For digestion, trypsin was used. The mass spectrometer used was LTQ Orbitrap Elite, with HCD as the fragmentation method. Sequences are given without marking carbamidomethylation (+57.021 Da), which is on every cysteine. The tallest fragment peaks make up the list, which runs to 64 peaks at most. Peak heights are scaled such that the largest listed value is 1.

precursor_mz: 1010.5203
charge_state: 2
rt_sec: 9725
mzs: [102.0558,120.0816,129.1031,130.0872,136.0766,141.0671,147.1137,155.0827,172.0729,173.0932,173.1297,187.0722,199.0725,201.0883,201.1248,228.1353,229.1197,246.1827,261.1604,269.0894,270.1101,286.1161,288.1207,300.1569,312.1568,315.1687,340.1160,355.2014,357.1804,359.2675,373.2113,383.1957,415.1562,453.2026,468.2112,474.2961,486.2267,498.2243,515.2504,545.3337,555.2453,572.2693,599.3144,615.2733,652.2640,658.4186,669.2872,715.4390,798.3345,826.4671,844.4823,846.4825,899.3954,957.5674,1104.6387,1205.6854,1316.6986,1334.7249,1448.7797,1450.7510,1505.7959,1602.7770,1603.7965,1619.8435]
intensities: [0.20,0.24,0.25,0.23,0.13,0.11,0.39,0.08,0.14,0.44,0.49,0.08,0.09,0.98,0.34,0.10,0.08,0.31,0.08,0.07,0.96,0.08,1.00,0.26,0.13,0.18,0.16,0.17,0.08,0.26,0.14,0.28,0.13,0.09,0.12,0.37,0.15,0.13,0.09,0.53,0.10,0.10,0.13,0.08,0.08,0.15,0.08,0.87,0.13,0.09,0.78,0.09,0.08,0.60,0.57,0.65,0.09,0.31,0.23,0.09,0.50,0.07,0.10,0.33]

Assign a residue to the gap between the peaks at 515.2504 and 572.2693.
Taking the difference yields 57.0189, in agreement with glycine (G), residue mass 57.0215.

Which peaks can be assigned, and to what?
147.1137 is y1 +K | 246.1827 is y2 +V | 359.2675 is y3 +L | 474.2961 is y4 +D | 545.3337 is y5 +A | 658.4186 is y6 +L | 715.4390 is y7 +G | 844.4823 is y8 +E | 957.5674 is y9 +I | 1104.6387 is y10 +F | 1205.6854 is y11 +T | 1334.7249 is y12 +E | 1448.7797 is y13 +N | 1505.7959 is y14 +G | 1619.8435 is y15 +N | 201.0883 is b2 +AE | 288.1207 is b3 +S | 515.2504 is b5 +LN | 572.2693 is b6 +G | 129.1031 is y1-H2O | 130.0872 is y1-NH3 | 826.4671 is y8-H2O | 270.1101 is b3-H2O | 383.1957 is b4-H2O | 498.2243 is b5-NH3 | 555.2453 is b6-NH3 | 669.2872 is b7-NH3 | 798.3345 is b8-NH3 | 173.0932 is a2 | 172.0729 is internal NG | 173.1297 is internal SL-CO | 187.0722 is internal EG | 201.1248 is internal SL | 228.1353 is internal LN | 229.1197 is internal DL | 261.1604 is internal FI | 286.1161 is internal NGN | 300.1569 is internal IEG | 315.1687 is internal SLN | 357.1804 is internal GLAD | 102.0558 is imm. E | 120.0816 is imm. F

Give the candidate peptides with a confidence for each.
AESLNGNETFIEGLADLVK (99%)

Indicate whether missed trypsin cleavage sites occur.
The peptide contains none.